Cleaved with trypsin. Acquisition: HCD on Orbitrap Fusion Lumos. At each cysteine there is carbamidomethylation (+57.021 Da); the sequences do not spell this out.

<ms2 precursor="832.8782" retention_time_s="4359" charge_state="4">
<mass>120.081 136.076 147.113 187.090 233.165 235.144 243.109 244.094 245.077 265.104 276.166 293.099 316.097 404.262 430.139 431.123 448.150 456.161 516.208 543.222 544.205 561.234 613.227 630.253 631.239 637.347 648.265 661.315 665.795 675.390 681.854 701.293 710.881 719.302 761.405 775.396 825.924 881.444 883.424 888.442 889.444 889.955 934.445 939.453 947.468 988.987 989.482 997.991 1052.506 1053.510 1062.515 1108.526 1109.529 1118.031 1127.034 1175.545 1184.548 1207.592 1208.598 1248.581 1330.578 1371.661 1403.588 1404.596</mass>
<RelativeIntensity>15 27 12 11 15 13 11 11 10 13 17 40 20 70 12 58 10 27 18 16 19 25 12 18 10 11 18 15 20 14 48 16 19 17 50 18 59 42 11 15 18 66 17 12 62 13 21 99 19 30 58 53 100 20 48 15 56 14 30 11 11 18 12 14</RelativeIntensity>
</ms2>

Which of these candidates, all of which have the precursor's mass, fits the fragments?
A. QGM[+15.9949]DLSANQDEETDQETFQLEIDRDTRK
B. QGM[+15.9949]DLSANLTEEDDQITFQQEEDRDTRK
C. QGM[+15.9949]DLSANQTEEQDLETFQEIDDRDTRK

Choice A (QGM[+15.9949]DLSANQDEETDQETFQLEIDRDTRK). Matched ions (b and y): 18 for A, 8 for B and 10 for C.

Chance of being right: 99%
What each peak is:
- 997.99: y16++
- 404.26: y3+
- 889.96: y14++
- 947.47: y15++
- 825.92: y13++
- 431.12: b4-NH3+
- 1062.52: y17++
- 1184.55: y19++
- 761.41: y12++
- 1127.03: y18++
- 881.44: y14-NH3++
- 1053.51: y17-H2O++
- 561.23: b5+
- 989.48: y16-NH3++
- 1118.03: y18-H2O++
- 316.10: b3-NH3+
- 710.88: y11++
- 544.21: b5-NH3+
- 648.27: b6+
- 630.25: b6-H2O+
- 719.30: b7+
- 701.29: b7-H2O+
- 543.22: b5-H2O+
- 120.08: Imm-F
- 1175.55: y19-H2O++
- 675.39: y5+
- 988.99: y16-H2O++
- 430.14: b4-H2O+
- 147.11: y1+
- 243.11: internal-NQ
- 637.35: y10++
- 1248.58: y20++
- 244.09: internal-QD
- 245.08: internal-DE
- 631.24: b6-NH3+
- 448.15: b4+